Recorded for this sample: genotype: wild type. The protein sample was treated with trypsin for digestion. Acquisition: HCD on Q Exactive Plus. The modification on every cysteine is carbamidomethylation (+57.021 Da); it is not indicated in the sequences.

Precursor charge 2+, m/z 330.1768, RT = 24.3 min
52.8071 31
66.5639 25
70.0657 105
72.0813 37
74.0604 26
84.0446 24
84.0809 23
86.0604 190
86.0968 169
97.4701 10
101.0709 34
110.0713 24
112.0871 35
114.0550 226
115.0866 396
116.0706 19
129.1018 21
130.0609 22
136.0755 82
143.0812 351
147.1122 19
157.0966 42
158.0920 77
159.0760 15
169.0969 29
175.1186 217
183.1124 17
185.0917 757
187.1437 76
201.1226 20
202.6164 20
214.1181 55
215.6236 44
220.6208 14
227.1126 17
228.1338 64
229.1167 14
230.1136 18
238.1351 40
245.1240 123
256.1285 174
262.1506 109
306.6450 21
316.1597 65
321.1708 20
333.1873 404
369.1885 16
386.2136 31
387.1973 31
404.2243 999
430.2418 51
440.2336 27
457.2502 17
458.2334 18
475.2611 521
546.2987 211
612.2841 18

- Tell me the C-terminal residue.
  Arginine, R.

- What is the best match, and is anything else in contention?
  1. (+42.01)-AAAAASR [firm, 99%]

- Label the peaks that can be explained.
  y1: 175.1186
y2: 262.1506
y3: 333.1873
y4: 404.2243
y4++: 202.6164
y5: 475.2611
y5++: 238.1351
y6: 546.2987
b1: 114.0550
b2: 185.0917
b3: 256.1285
y1-NH3: 158.0920
y2-NH3: 245.1240
y3-NH3: 316.1597
y4-H2O: 386.2136
y4-NH3: 387.1973
y5-H2O: 457.2502
y5-NH3: 458.2334
a1: 86.0604
a2: 157.0966
a3: 228.1338
precursor-H2O++: 321.1708
internal AA-CO: 115.0866
internal AA: 143.0812
internal AS: 159.0760
internal AAA: 214.1181
internal AAS: 230.1136
imm(R-NH3): 112.0871

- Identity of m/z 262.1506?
  m/z 262.1506 corresponds to y2, i.e. the last 2 residues (SR), charge 1+.